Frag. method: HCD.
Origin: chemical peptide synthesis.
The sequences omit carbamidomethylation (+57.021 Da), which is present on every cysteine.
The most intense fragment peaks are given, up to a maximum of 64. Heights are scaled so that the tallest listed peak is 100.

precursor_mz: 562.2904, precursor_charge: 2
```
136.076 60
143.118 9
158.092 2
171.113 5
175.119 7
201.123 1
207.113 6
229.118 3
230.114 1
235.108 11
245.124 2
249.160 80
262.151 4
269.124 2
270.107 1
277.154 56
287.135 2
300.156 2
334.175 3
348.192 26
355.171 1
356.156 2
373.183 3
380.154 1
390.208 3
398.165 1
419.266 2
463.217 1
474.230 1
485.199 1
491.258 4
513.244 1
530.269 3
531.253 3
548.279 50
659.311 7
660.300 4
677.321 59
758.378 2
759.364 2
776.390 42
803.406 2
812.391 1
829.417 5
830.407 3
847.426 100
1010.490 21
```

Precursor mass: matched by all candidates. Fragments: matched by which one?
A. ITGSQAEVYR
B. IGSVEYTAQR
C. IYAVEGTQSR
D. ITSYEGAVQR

Answer: C, IYAVEGTQSR. How many b and y ions match? 2 for A, 3 for B, 11 for C and 2 for D.

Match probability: 99%
Peak identities: 136.076 imm. Y; 143.118 internal AV-28; 158.092 y1-17; 171.113 internal AV; 175.119 y1; 201.123 internal VE-28; 207.113 internal YA-28; 229.118 internal VE; 230.114 internal TQ; 235.108 internal YA; 245.124 y2-17; 249.160 a2; 262.151 y2; 269.124 internal GTQ-18; 277.154 b2; 287.135 internal GTQ; 300.156 internal AVE; 334.175 internal YAV; 348.192 b3; 373.183 y3-17; 390.208 y3; 463.217 internal YAVE; 474.230 y4-17; 491.258 y4; 530.269 y5-18; 531.253 y5-17; 548.279 y5; 659.311 y6-18; 660.300 y6-17; 677.321 y6; 758.378 y7-18; 759.364 y7-17; 776.390 y7; 829.417 y8-18; 830.407 y8-17; 847.426 y8; 1010.490 y9